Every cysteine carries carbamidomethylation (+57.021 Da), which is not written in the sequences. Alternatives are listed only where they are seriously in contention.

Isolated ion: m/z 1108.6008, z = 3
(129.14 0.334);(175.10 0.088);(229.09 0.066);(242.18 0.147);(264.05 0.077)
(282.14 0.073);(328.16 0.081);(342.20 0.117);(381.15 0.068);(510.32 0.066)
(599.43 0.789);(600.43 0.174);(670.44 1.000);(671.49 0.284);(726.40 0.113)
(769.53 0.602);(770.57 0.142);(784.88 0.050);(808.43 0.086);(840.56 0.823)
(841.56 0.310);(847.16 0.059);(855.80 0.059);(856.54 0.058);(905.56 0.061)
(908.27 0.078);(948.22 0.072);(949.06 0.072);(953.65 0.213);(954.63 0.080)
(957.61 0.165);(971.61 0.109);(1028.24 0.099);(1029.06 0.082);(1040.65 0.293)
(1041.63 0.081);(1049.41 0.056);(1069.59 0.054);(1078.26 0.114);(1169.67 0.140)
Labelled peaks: 175.10 (y1), 599.43 (y5), 670.44 (y6), 769.53 (y7), 840.56 (y8), 953.65 (y9), 1040.65 (y10), 1169.67 (y11), 948.22 (y18++), 1028.24 (y19++), 242.18 (b2), 808.43 (b8), 971.61 (b19++), 1078.26 (b21++), 905.56 (b18-H2O++), 600.43 (y5 isotope), 671.49 (y6 isotope), 770.57 (y7 isotope), 841.56 (y8 isotope), 954.63 (y9 isotope), 1041.63 (y10 isotope)
ID: LKPPFPAGAGLYGCPTTVNNVESIAVAPTILR
Assignment confidence: fairly confident
Modified residues: only the fixed ones; Chemical formula: C151H243N39O43S; Theoretical neutral mass: 3322.7748 Da; Error: +1.7 ppm; Measured neutral mass: 3322.781 Da; Order not fixed by the main ion series: L1-K2, P3-G8, A9-G13, P15-N19, N20-V21, P28-L31

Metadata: The study's record names Rhizobium sp. Leaf68 and Sphingomonas sp. Leaf257. Proteolytic enzyme: trypsin. Fragmentation: HCD; instrument: Orbitrap Fusion. The fragment scans are low resolution (about ±0.5 m/z).